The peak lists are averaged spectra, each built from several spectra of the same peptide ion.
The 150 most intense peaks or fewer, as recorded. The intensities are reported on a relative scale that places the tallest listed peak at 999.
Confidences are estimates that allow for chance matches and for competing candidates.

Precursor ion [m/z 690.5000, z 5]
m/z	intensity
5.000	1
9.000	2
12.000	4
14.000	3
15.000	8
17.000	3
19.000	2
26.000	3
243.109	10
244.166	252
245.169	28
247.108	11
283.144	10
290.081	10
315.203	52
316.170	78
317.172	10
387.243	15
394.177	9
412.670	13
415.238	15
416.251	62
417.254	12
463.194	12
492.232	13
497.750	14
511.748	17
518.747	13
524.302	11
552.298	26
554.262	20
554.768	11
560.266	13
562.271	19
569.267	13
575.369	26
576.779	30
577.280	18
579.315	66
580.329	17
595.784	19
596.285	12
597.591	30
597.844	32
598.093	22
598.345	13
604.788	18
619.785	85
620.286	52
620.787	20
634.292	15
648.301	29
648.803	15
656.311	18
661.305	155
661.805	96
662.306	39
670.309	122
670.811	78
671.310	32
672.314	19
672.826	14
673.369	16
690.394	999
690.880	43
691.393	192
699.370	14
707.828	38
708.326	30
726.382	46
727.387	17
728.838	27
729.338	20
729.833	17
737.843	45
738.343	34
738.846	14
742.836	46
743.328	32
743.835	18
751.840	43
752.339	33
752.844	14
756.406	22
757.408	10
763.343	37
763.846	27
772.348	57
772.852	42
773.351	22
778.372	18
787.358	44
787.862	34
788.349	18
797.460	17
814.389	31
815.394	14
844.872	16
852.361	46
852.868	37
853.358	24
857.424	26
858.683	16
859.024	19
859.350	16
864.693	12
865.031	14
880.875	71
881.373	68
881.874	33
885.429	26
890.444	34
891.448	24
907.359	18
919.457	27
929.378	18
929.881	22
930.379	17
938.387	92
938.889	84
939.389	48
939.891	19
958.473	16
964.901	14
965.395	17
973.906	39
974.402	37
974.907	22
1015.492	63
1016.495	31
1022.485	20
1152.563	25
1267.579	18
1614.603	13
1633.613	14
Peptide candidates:
1) MALVHFDAHTDTYAN[Deamidated]GC[Carbamidomethyl]EFDHGTMFYTAPK (99%)
Modified residues: deamidation on N15 and carbamidomethylation on C17; Theoretical neutral mass: 3447.4635 Da; Matched intensity: 58%; Bond coverage: 26 of 29; Protein's organism: Escherichia coli; Order taken from the database: M1-L3, P29-K30
Ions assigned:
244.166,y2
661.305,b12-H2O++
670.309,b12++
661.805,b12-H2O++ 13C
938.387,y16++
619.785,b11++
938.889,y16++ 13C
670.811,b12++ 13C
316.170,b3
880.875,y15++
881.373,y15++ 13C
579.315,y5
1015.492,y9
416.251,y4
772.348,y13++
620.286,b11++ 13C
315.203,y3
939.389,y16++ 13C2
742.836,b13-H2O++
852.361,y14++
726.382,y6
787.358,b14++
751.840,b13++
772.852,y13++ 13C
973.906,y17++
662.306,b12-H2O++ 13C2
707.828,y12++
974.402,y17++ 13C
763.343,y13-H2O++
852.868,y14++ 13C
787.862,b14++ 13C
881.874,y15++ 13C2
752.339,b13++ 13C
743.328,b13-H2O++ 13C
671.310,b12++ 13C2
814.389,b7
1016.495,y9 13C
708.326,y12++ 13C
576.779,y10++
245.169,y2 13C
763.846,y13-H2O++ 13C
885.429,b8
857.424,y7
552.298,b5
853.358,y14++ 13C2
773.351,y13++ 13C2
929.881,y16-H2O++ 13C
974.907,y17++ 13C2
620.787,b11++ 13C2
1022.485,b9
562.271,b10++
939.891,y16++ 13C3
743.835,b13-H2O++ 13C2
929.378,y16-H2O++
577.280,y10++ 13C
1267.579,y11
727.387,y6 13C
511.748,b9++
965.395,y17-H2O++ 13C
930.379,y16-H2O++ 13C2
844.872,b15++
958.473,y8
415.238,b4
634.292,y11++
387.243,a4
865.031,b23+++ 13C
699.370,b6
815.394,b7 13C
964.901,y17-H2O++
752.844,b13++ 13C2
864.693,b23+++
417.254,y4 13C
524.302,a5
290.081,internal C[Carbamidomethyl]E
317.172,b3 13C

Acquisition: The sample material stems from Escherichia coli. The technique used to fragment the peptides was HCD.